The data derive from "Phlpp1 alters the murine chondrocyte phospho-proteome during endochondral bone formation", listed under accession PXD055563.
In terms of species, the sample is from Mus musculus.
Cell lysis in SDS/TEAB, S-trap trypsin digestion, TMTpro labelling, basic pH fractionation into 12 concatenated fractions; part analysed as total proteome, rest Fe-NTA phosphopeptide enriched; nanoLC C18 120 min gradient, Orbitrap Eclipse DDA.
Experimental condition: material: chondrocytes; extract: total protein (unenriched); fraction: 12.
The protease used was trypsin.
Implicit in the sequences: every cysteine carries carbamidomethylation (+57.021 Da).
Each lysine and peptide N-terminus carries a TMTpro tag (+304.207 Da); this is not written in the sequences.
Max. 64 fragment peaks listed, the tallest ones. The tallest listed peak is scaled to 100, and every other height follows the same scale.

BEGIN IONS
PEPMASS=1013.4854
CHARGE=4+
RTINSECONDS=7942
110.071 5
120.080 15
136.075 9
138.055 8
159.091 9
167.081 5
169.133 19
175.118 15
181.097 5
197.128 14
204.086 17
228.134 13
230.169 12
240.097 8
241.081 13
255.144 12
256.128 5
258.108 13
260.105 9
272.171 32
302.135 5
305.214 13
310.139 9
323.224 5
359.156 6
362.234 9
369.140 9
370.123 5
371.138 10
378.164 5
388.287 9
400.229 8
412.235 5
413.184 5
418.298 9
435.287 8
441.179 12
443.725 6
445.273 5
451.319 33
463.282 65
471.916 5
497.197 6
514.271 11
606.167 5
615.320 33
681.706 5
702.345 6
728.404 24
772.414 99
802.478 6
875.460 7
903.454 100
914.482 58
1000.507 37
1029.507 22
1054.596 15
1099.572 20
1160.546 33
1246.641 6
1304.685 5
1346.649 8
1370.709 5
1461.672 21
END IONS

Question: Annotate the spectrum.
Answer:
- 903.45: b6
- 772.41: b5
- 463.28: b2
- 914.48: y7
- 1000.51: b7
- 1160.55: y9
- 615.32: y5
- 272.17: y2
- 728.40: y6
- 1029.51: y8
- 1461.67: y12
- 1099.57: b8
- 169.13: internal PV-CO
- 120.08: F immonium
- 175.12: y1
- 197.13: internal PV
- 258.11: internal EQ
- 305.21: cleaved tag
- 228.13: internal QV
- 255.14: y2-NH3
- 441.18: internal PPDM
- 514.27: y4
- 159.09: W immonium
- 362.23: b1
- 260.11: internal QM
- 310.14: internal PPD
- 400.23: y3
- 435.29: a2
- 240.10: internal EQ-H2O
- 1346.65: y11
- 875.46: a6
- 359.16: internal TEQ
- 1246.64: b9
- 702.35: internal PVFTEQ
- 302.14: internal DSV
- 378.16: internal FTE
- 445.27: b2-H2O

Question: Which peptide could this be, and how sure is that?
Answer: {"GTPPDMPVFTEQMQVQEEQIDSVMDWLTNQPR": 0.99}

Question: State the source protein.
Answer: BOS complex subunit NCLN (Ncln, Q8VCM8), residues 433 to 464.

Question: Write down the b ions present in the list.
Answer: b1, b2, b5, b6, b7, b8 and b9.